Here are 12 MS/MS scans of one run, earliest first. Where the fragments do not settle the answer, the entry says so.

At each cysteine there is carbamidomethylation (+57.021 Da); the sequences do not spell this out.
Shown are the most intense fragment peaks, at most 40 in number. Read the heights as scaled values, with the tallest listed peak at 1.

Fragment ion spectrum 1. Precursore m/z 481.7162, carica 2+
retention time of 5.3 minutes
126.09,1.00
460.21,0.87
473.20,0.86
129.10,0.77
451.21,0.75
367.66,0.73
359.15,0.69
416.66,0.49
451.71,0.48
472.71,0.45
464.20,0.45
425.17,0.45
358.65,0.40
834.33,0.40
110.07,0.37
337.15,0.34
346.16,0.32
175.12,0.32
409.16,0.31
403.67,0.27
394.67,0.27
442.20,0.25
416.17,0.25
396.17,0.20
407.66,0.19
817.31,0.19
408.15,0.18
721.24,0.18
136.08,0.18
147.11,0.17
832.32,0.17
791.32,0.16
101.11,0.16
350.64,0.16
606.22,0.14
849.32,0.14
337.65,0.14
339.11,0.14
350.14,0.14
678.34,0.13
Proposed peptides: no peptide assigned

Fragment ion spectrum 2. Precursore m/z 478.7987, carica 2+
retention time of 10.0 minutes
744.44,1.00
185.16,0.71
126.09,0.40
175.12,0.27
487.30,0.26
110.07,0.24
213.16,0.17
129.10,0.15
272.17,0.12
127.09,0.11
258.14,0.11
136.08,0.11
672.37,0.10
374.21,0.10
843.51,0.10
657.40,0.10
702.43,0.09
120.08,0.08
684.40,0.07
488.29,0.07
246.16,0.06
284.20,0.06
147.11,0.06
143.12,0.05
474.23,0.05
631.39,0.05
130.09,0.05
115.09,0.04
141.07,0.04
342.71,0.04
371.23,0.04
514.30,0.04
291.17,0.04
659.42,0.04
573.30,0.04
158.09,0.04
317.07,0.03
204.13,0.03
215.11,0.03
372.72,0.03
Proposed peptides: {"LVSK(ac)LQAR": "99%"}
Chemical formula: C42H77N13O12
Calculated monoisotopic mass: 955.5815 Da
Precursor mass error: +1.4 ppm
Peak annotations: 175.12 = y1 +R | 246.16 = y2 +A | 374.21 = y3 +Q | 487.30 = y4 +L | 657.40 = y5 +K(ac) | 744.44 = y6 +S | 372.72 = y6++ | 843.51 = y7 +V | 213.16 = b2 +LV | 158.09 = y1-NH3 | 185.16 = a2 | 258.14 = int(SK(ac)) | 284.20 = int(K(ac)L) | 371.23 = int(SK(ac)L) | 126.09 = imm K(ac)-NH3 | 143.12 = imm K(ac)

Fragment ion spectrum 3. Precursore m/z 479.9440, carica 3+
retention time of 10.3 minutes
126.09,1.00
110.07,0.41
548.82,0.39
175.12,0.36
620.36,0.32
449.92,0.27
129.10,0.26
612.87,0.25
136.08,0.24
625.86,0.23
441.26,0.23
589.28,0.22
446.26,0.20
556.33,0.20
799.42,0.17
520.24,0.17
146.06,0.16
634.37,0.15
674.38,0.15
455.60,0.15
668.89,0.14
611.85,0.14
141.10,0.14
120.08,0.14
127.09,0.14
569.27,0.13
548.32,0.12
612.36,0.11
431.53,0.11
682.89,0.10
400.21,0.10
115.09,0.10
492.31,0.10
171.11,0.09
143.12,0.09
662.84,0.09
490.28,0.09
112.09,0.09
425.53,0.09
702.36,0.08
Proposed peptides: {"TPQQLRPVTIER": "90%"}
Chemical formula: C62H108N20O19
Calculated monoisotopic mass: 1436.8100 Da
Precursor mass error: +0.1 ppm
Peak annotations: 175.12 = y1 +R | 492.31 = y8++ | 556.33 = y9++ +Q | 620.36 = y10++ +Q | 668.89 = y11++ +P | 446.26 = y11+++ | 611.85 = y10-NH3++ | 171.11 = a2 | 112.09 = imm R-NH3

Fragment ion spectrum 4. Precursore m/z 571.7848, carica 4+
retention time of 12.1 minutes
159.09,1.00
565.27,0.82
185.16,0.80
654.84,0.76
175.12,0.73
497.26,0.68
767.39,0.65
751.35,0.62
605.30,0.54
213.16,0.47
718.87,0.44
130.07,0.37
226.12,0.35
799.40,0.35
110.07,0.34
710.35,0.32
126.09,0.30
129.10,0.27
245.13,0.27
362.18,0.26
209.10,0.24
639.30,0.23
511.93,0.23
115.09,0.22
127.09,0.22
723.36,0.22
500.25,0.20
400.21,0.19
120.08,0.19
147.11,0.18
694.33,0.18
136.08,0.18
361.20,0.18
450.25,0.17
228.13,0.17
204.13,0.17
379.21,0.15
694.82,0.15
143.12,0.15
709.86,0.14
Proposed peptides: {"HAK(ac)ADWPQVTDHERPLADR": "98%"}
Chemical formula: C99H150N32O31
Calculated monoisotopic mass: 2283.1145 Da
Precursor mass error: -1.9 ppm
Peak annotations: 175.12 = y1 +R | 497.26 = y8++ | 605.30 = y10++ +TD | 654.84 = y11++ +V | 718.87 = y12++ +Q | 767.39 = y13++ +P | 511.93 = y13+++ | 209.10 = b2 +HA | 379.21 = b3 +K(ac) | 450.25 = b4 +A | 565.27 = b5 +D | 751.35 = b6 +W | 709.86 = y12-H2O++ | 710.35 = y12-NH3++ | 361.20 = b3-H2O | 362.18 = b3-NH3 | 723.36 = a6 | 226.12 = int(PQ) | 228.13 = int(QV) | 110.07 = imm H | 126.09 = imm K(ac)-NH3 | 143.12 = imm K(ac) | 159.09 = imm W

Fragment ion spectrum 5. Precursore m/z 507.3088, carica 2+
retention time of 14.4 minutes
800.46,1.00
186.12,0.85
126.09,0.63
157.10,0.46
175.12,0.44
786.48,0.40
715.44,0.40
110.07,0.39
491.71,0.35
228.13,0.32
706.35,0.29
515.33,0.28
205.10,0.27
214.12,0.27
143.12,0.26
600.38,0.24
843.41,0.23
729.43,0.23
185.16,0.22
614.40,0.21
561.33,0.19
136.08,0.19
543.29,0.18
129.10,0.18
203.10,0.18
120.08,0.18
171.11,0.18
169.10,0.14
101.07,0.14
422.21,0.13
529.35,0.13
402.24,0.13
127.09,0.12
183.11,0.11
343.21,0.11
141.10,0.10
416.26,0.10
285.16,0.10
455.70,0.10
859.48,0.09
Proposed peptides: {"GAVATVLVQR": "95%"}
Chemical formula: C44H80N14O13
Calculated monoisotopic mass: 1012.6029 Da
Precursor mass error: +0.1 ppm
Peak annotations: 175.12 = y1 +R | 402.24 = y3 +VQ | 515.33 = y4 +L | 614.40 = y5 +V | 715.44 = y6 +T | 786.48 = y7 +A | 228.13 = b3 +GAV | 101.07 = a2

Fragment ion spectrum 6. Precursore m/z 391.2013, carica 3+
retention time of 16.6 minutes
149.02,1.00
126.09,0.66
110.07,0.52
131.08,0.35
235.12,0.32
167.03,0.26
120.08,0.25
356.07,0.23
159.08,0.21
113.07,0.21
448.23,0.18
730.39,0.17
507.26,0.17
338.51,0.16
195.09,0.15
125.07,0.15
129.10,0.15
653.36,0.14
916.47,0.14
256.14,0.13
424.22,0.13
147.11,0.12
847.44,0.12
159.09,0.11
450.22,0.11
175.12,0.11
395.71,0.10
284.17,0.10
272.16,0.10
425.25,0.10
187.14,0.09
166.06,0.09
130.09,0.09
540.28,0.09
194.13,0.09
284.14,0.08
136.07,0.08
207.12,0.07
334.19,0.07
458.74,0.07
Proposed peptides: {"GTPWEK(ac)FHK": "85%"}
Chemical formula: C56H78N14O14
Calculated monoisotopic mass: 1170.5822 Da
Precursor mass error: -0.1 ppm
Peak annotations: 147.11 = y1 +K | 284.17 = y2 +H | 730.39 = y5 +EK(ac)F | 916.47 = y6 +W | 458.74 = y6++ | 507.26 = y7++ +P | 338.51 = y7+++ | 159.08 = b2 +GT | 129.10 = y1-H2O | 130.09 = y1-NH3 | 450.22 = y6-NH3++ | 131.08 = a2 | 110.07 = imm H | 120.08 = imm F | 126.09 = imm K(ac)-NH3 | 159.09 = imm W

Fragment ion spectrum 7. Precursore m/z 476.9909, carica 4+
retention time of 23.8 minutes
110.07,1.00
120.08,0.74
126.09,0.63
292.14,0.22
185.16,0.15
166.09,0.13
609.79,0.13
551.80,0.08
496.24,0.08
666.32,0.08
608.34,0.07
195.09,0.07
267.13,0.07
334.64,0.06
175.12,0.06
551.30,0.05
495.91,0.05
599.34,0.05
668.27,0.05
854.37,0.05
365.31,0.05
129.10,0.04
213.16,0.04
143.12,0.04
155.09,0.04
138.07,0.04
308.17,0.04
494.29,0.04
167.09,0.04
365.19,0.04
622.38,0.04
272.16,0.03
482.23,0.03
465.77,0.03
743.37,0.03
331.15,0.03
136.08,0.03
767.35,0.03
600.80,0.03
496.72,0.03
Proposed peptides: none found

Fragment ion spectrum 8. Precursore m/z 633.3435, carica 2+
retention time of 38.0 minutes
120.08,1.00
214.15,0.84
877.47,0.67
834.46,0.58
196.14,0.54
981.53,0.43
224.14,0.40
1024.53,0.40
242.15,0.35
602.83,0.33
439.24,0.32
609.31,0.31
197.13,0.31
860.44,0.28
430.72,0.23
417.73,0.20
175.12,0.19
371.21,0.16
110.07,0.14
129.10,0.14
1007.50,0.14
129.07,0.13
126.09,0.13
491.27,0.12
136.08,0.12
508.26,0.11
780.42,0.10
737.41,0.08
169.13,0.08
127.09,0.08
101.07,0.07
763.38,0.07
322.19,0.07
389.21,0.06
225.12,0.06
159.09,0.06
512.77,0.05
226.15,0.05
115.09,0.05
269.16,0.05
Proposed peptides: no confident match

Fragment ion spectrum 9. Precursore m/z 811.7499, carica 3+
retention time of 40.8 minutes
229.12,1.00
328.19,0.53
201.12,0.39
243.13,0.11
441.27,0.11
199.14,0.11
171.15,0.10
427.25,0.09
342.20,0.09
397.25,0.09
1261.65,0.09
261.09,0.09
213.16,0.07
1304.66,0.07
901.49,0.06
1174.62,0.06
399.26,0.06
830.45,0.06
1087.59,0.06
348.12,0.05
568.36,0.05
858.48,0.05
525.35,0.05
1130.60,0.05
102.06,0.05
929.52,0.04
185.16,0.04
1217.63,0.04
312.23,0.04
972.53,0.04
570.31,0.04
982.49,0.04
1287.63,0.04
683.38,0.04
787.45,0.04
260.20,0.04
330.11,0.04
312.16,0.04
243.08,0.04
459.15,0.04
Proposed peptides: not identified

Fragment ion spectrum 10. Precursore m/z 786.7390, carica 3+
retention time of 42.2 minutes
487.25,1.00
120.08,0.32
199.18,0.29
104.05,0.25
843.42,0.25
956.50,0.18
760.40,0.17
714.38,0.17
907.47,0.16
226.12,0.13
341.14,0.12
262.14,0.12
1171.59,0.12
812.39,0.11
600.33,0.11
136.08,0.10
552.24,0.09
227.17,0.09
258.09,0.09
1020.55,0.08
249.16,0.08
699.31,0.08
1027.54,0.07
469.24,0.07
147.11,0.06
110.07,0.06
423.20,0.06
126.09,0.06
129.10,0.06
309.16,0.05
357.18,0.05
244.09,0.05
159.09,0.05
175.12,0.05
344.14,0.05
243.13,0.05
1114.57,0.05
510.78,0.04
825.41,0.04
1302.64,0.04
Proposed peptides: no confident match

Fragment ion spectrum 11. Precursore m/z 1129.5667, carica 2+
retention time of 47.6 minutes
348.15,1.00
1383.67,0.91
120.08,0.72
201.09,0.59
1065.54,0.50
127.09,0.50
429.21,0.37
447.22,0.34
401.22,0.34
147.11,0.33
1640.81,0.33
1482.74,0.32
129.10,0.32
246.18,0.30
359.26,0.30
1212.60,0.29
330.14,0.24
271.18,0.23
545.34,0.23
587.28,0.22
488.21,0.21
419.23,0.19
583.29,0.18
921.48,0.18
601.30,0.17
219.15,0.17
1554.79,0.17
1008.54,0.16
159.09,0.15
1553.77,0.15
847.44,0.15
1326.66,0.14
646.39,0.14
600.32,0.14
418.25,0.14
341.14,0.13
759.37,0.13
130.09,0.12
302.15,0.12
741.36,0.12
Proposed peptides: unassigned

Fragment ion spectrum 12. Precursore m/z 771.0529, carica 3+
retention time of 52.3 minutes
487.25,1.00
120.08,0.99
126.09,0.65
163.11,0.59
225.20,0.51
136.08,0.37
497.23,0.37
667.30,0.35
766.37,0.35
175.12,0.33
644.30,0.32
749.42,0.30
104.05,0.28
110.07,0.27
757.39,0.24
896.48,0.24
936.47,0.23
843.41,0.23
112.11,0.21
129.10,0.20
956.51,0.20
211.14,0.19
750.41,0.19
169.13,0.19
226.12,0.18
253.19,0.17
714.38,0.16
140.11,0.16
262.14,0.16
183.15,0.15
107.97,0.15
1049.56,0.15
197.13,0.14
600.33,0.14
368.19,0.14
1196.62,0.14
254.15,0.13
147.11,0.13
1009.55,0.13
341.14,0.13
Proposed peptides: {"VTVGESEANDIFLK(ac)VSEEFR": "90%"}
Chemical formula: C102H159N25O36
Calculated monoisotopic mass: 2310.1380 Da
Precursor mass error: -0.5 ppm
Peak annotations: 175.12 = y1 +R | 226.12 = y3++ +EF | 667.30 = y5 +SE | 766.37 = y6 +V | 936.47 = y7 +K(ac) | 1049.56 = y8 +L | 1196.62 = y9 +F | 120.08 = imm F | 126.09 = imm K(ac)-NH3

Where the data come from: Derived from Streptomyces coelicolor. The study maps lysine acetylation and succinylation in Streptomyces coelicolor and tests how deleting the sirtuin-type deacylases CobB1 and CobB2 changes them. Wild type was profiled for the acetylome, and wild type, ∆SccobB1 and ∆SccobB2 were quantified in three biological replicates after antibody enrichment of acetylated or succinylated peptides. The peptides result from digestion with trypsin. Acquired on Q Exactive HF-X with HCD.